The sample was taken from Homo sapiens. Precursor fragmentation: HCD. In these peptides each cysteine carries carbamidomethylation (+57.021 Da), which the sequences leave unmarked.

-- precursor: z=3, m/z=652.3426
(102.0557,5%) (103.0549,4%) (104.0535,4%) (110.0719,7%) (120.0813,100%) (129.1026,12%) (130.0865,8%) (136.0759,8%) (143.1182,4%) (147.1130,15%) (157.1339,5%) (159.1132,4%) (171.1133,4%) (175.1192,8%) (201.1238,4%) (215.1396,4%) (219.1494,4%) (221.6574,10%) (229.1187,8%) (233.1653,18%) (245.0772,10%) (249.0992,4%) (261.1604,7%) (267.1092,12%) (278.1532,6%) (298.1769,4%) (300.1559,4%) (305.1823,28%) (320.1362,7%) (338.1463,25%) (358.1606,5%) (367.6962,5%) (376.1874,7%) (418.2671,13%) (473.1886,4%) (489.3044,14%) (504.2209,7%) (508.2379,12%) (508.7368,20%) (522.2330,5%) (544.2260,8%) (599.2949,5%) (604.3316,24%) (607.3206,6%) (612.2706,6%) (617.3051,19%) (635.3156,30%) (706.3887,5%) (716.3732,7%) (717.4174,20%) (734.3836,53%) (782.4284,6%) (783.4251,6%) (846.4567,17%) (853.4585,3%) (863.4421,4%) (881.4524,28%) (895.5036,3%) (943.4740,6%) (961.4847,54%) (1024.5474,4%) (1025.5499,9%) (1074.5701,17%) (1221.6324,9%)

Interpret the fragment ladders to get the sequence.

The uncharged mass of the precursor at m/z 652.3426 (3+) is 1954.006 Da.

y fragments, read from the C-terminus, starting with one water and one proton (19.018):
y1 147.1130: +128.0952 = K
y3 305.1823: +158.0693 = possibly A + S, or G + T
y4 418.2671: +113.0848 = L/I
y5 489.3044: +71.0373 = A
y6 604.3316: +115.0272 = D
y7 717.4174: +113.0858 = L/I
y8 846.4567: +129.0393 = E
y9 961.4847: +115.0280 = D
y10 1074.5701: +113.0854 = L/I
y11 1221.6324: +147.0623 = F
Going from the last y ion to the whole peptide (MH+): 733.38 = unidentified residues

b series, N-terminal end first, starting from the mass of a proton (1.007):
b2 267.1092: +266.1019 = possibly E + H
b3 338.1463: +71.0371 = A
b5 522.2330: +184.0867 = possibly P + S
b6 635.3156: +113.0826 = L/I
b7 734.3836: +99.0680 = V
b8 881.4524: +147.0688 = F

So far the sequence reads [266.1019]A[184.0867]LVFLDELDAL[158.0693]K, with masses in place of the unread parts. Mass does not tell L from I, so L stands for either.

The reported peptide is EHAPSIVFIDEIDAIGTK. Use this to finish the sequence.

266.1019 = EH (calculated 266.102)
184.0867 = PS (calculated 184.085)
158.0693 = GT (calculated 158.069)
Calculated mass 1954.005 Da; observed 1954.006 Da.

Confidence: very high, 99%
Fragment annotation: 102.0557 [a1], 110.0719 [imm. H], 120.0813 [imm. F], 129.1026 [y1-H2O], 130.0865 [y1-NH3], 143.1182 [internal IG-CO], 147.1130 [y1], 171.1133 [internal IG], 201.1238 [y4-NH3²⁺], 229.1187 [internal ID], 233.1653 [internal FI-CO], 245.0772 [internal DE], 249.0992 [b2-H2O], 261.1604 [internal FI], 267.1092 [b2], 298.1769 [internal PSI], 300.1559 [internal IDA], 305.1823 [y3], 320.1362 [b3-H2O], 338.1463 [b3], 358.1606 [internal IDE], 367.6962 [b7²⁺], 376.1874 [internal FID], 418.2671 [y4], 473.1886 [internal DEID], 489.3044 [y5], 504.2209 [b5-H2O], 522.2330 [b5], 604.3316 [y6], 607.3206 [a6], 617.3051 [b6-H2O], 635.3156 [b6], 706.3887 [a7], 716.3732 [b7-H2O], 717.4174 [y7], 734.3836 [b7], 846.4567 [y8], 853.4585 [a8], 863.4421 [b8-H2O], 881.4524 [b8], 943.4740 [y9-H2O], 961.4847 [y9], 1074.5701 [y10], 1221.6324 [y11]